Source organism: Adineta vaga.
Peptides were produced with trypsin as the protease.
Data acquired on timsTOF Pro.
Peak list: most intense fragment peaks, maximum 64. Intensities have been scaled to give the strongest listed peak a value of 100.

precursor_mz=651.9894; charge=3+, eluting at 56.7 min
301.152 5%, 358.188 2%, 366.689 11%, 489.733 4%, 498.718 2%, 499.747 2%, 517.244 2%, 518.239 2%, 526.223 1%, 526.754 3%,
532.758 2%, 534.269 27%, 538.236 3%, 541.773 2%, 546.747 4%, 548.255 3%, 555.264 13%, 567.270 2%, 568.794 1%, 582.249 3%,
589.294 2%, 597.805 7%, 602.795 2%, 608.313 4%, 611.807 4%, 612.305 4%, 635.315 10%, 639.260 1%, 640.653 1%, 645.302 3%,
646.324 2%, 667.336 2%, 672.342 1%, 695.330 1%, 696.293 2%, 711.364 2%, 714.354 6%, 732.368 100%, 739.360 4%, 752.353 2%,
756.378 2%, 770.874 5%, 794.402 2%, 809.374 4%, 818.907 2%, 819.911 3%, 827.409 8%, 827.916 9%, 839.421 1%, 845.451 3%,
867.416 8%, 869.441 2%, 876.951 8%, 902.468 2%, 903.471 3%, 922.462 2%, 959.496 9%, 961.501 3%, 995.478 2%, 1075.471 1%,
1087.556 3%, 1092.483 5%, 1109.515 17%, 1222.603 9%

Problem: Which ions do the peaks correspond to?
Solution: b3 at 301.152; y6^2 at 366.689; b9-NH3^2 at 489.733; y4-NH3 at 517.244; b10-NH3^2 at 518.239; b10^2 at 526.754; y4 at 534.269; b11-NH3^2 at 546.747; b11^2 at 555.264; b12-H2O^2 at 602.795; b6 at 608.313; b12^2 at 611.807; b12^2 M+1 at 612.305; y5 at 635.315; prec-NH3^3 at 646.324; a7 at 711.364; y6-H2O at 714.354; y6 at 732.368; b7 at 739.360; y14^2 at 770.874; y15-NH3^2 at 818.907; y15^2 at 827.409; y15^2 M+1 at 827.916; a8 at 839.421; y7 at 845.451; b8 at 867.416; y16^2 at 876.951; y8 at 902.468; y9 at 959.496; b9 at 995.478; y10 at 1087.556; b11-NH3 at 1092.483; b11 at 1109.515; b12 at 1222.603

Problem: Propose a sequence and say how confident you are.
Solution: SNVLGHMQQGGLPTPFDR (very strong)

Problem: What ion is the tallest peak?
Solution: You are looking at y6 at m/z 732.368, which corresponds to the last 6 residues (PTPFDR), charge 1+.

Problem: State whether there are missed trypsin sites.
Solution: Missed cleavages: none.

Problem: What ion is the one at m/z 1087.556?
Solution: The peak at m/z 1087.556 is y10: the last 10 residues (QGGLPTPFDR), charge 1+.